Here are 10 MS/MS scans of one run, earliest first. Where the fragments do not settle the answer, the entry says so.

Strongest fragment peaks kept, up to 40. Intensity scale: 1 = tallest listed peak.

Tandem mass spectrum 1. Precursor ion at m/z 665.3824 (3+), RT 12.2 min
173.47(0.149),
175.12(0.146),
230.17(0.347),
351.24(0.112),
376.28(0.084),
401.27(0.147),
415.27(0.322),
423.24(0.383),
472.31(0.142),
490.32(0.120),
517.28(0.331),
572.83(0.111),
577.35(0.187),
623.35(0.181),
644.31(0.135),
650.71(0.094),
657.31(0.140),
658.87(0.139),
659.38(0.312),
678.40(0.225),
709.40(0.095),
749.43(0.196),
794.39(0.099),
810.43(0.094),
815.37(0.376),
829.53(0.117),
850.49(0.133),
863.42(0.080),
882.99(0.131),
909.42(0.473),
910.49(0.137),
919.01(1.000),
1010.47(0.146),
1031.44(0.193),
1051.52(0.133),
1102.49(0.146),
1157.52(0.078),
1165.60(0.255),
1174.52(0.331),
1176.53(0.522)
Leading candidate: [TMT6plex]-NK[TMT6plex]QPW[Dioxidation]TATSNK[TMT6plex]
Probability: 90%
Peaks accounted for: 230.17 (whole tag) | 351.24 (b2²⁺) | 376.28 (y1) | 415.27 (b3²⁺) | 472.31 (y2-H2O) | 490.32 (y2) | 572.83 (b5²⁺) | 577.35 (y3) | 623.35 (b6²⁺) | 658.87 (b7²⁺) | 659.38 (p-H2O³⁺) | 678.40 (y4) | 709.40 (b8²⁺) | 749.43 (y5) | 829.53 (b3) | 850.49 (y6) | 1051.52 (y7-NH3) | 1165.60 (y8)

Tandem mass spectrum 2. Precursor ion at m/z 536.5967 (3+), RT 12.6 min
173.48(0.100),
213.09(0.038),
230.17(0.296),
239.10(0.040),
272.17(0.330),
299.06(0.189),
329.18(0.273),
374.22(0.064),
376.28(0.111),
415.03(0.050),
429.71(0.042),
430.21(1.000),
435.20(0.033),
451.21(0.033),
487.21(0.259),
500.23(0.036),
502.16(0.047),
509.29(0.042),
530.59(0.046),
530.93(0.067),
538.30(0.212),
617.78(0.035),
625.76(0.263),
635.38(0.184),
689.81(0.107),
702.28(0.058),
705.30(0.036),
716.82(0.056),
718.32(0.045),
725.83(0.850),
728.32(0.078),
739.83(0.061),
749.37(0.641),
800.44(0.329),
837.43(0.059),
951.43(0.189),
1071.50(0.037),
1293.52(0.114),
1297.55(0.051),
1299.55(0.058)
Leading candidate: [TMT6plex]-GSYPDSDVC[Carbamidomethyl]K[TMT6plex] with a sodium ion in place of a proton (+21.982 Da); the site is not settled
Probability: 90%
Peaks accounted for: 230.17 (whole tag) | 374.22 (b2) | 376.28 (y1) | 430.21 (y5²⁺) | 509.29 (a3) | 530.59 (p-H2O³⁺) | 530.93 (p-NH3³⁺) | 617.78 (y8²⁺) | 635.38 (y3) | 749.37 (b5) | 1071.50 (y7)

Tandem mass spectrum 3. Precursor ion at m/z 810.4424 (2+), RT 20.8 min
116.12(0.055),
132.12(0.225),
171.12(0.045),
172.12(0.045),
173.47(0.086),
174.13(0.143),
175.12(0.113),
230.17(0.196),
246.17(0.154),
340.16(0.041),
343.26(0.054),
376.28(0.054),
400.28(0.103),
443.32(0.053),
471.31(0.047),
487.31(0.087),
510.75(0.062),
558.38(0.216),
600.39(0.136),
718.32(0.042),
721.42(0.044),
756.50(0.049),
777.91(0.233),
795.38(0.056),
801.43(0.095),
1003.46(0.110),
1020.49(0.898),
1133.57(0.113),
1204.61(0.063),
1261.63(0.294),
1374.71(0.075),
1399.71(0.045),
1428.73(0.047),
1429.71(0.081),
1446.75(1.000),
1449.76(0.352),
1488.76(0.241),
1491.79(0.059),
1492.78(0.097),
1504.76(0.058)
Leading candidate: unidentified

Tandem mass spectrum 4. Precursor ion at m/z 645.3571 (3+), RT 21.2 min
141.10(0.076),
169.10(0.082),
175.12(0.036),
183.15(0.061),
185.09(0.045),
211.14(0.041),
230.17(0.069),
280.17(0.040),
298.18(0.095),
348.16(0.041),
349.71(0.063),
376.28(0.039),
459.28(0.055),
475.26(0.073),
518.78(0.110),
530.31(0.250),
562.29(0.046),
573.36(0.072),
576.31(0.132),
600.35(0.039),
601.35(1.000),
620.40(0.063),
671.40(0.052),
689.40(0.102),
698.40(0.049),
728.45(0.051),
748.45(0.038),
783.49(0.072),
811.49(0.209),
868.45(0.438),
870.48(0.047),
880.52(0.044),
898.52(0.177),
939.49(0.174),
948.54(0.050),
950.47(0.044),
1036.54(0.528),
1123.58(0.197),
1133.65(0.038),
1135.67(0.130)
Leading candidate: not identified

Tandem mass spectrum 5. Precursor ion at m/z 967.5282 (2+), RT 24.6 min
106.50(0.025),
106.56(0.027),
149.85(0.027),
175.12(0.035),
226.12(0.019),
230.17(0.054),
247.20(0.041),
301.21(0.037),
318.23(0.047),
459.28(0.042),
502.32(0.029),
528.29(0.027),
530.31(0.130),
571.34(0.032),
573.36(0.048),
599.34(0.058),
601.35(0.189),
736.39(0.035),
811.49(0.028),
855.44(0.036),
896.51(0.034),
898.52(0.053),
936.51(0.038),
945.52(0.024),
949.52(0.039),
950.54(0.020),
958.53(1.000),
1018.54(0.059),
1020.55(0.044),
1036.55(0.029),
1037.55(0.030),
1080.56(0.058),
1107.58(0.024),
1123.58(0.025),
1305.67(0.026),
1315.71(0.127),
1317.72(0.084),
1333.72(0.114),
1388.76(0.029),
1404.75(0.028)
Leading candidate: [TMT6plex]-AGTAAPISP[Oxidation]AYLTSAAAR
Probability: 35%
Peaks accounted for: 175.12 (y1) | 230.17 (whole tag) | 301.21 (b1) | 459.28 (b3) | 502.32 (a4) | 530.31 (b4) | 573.36 (a5) | 601.35 (b5) | 811.49 (b7) | 898.52 (b8) | 958.53 (p-H2O²⁺) | 1018.54 (y10-H2O) | 1036.55 (y10) | 1037.55 (y10 iso1) | 1123.58 (y11) | 1315.71 (y13-H2O) | 1333.72 (y13) | 1404.75 (y14)

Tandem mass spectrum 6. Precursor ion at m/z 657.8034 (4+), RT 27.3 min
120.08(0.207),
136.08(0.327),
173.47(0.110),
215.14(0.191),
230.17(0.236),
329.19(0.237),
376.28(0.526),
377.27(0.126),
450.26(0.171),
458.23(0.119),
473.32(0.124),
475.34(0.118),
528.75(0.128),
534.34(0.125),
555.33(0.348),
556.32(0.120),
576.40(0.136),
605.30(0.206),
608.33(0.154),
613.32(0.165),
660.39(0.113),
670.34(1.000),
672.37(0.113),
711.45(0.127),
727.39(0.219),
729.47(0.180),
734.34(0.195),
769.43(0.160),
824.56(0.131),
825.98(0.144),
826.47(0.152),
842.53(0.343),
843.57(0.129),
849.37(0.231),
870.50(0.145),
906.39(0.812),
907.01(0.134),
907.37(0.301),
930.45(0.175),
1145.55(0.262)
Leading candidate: [TMT6plex]-GYYGPYSGAYADNLGDEFEGPR isolated at M+1
Probability: 98%
Peaks accounted for: 120.08 (imm(F)) | 136.08 (imm(Y)) | 230.17 (whole tag) | 329.19 (y3) | 450.26 (b2) | 458.23 (y4) | 605.30 (y5) | 613.32 (b3) | 670.34 (b4) | 734.34 (y6) | 849.37 (y7) | 906.39 (y8) | 930.45 (b6) | 1145.55 (b9)

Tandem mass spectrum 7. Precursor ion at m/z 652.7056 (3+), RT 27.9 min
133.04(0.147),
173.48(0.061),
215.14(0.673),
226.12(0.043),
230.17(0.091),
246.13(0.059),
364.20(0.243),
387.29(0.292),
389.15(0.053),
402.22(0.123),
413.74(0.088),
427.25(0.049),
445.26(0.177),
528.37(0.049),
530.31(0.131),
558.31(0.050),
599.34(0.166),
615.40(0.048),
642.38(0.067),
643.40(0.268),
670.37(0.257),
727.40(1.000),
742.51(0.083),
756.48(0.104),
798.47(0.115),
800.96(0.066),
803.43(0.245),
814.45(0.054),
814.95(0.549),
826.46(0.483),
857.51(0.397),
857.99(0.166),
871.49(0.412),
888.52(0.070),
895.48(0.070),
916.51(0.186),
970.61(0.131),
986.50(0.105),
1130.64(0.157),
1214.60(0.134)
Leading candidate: [TMT6plex]-AGSPGAGVC[Carbamidomethyl]ID[Carbamidomethyl]K[TMT6plex]LPV
Probability: 70%
Peaks accounted for: 133.04 (imm(C(cam))) | 215.14 (y2) | 226.12 (int. PGA) | 230.17 (whole tag) | 427.25 (b3-H2O) | 445.26 (b3) | 530.31 (int. D[Carbamidomethyl]K[TMT6plex]) | 599.34 (b5) | 642.38 (a6) | 643.40 (int. ID[Carbamidomethyl]K[TMT6plex]) | 670.37 (b6) | 727.40 (b7) | 756.48 (int. ID[Carbamidomethyl]K[TMT6plex]L) | 798.47 (a8) | 803.43 (int. C[Carbamidomethyl]ID[Carbamidomethyl]K[TMT6plex]) | 814.95 (b12²⁺) | 826.46 (b8) | 871.49 (b13²⁺) | 970.61 (y6) | 986.50 (b9) | 1130.64 (y7)

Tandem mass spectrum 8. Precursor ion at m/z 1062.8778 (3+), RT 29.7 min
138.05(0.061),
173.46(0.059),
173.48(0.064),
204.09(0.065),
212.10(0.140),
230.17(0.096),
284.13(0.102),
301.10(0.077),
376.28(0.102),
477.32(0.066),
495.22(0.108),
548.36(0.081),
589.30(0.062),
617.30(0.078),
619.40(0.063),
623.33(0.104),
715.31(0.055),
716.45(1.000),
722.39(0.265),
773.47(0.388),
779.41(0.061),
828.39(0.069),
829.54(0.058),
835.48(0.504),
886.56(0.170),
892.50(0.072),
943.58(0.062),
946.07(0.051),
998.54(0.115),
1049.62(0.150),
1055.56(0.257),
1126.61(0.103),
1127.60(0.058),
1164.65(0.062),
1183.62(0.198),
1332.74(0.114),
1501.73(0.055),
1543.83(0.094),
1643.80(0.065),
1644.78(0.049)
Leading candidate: unassigned

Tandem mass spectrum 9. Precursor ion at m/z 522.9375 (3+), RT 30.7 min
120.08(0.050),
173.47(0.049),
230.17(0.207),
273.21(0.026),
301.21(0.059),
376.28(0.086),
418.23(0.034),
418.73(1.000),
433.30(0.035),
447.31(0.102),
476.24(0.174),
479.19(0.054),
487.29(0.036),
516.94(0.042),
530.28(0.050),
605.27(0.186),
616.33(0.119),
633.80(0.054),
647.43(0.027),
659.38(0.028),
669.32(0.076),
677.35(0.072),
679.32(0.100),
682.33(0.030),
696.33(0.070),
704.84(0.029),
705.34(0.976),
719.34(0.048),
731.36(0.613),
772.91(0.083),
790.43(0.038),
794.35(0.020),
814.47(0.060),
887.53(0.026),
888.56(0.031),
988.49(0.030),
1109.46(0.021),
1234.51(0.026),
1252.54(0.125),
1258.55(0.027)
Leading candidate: [TMT6plex]-AWEDFSFGK[TMT6plex] and a sodium ion in place of a proton (+21.982 Da), position not fixed by the fragments
Probability: 90%
Peaks accounted for: 120.08 (imm(F)) | 230.17 (whole tag) | 273.21 (a1) | 301.21 (b1) | 376.28 (y1) | 433.30 (y2) | 476.24 (y6²⁺) | 487.29 (b2) | 516.94 (p-H2O³⁺) | 616.33 (b3) | 633.80 (y8²⁺) | 814.47 (y5)

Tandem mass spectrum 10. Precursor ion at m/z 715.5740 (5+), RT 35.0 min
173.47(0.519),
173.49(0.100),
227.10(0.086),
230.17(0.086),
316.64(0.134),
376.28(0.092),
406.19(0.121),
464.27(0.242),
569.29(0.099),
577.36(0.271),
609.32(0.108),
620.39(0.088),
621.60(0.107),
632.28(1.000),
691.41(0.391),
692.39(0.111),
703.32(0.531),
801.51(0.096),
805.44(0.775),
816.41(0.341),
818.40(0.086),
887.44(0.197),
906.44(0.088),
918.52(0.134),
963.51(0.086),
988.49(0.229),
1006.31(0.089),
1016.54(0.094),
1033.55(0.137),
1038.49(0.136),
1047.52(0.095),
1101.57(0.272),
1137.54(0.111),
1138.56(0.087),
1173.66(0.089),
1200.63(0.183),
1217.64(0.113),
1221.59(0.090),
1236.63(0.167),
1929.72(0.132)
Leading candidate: [TMT6plex]-AYINNLDTTPGTGPDGLAGTNVVLTALAPEC[Carbamidomethyl]AR isolated at M+2
Probability: 90%
Peaks accounted for: 227.10 (int. PE) | 230.17 (whole tag) | 316.64 (y5²⁺) | 406.19 (y3) | 464.27 (b2) | 577.36 (b3) | 632.28 (y5) | 691.41 (b4) | 703.32 (y6) | 805.44 (b5) | 816.41 (y7) | 887.44 (y8) | 918.52 (b6) | 988.49 (y9) | 1016.54 (b7-NH3) | 1033.55 (b7) | 1101.57 (y10) | 1200.63 (y11) | 1217.64 (b9-H2O)

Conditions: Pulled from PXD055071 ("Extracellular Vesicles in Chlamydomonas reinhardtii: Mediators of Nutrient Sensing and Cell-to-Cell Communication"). Organism of origin: Chlamydomonas reinhardtii. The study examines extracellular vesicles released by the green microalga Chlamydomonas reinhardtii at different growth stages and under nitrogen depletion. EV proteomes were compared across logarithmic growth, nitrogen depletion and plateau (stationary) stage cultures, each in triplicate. Sample conditions: material: extracellular vesicles from culture medium. Digestion of the proteins employed trypsin. Acquisition: HCD on Orbitrap Fusion.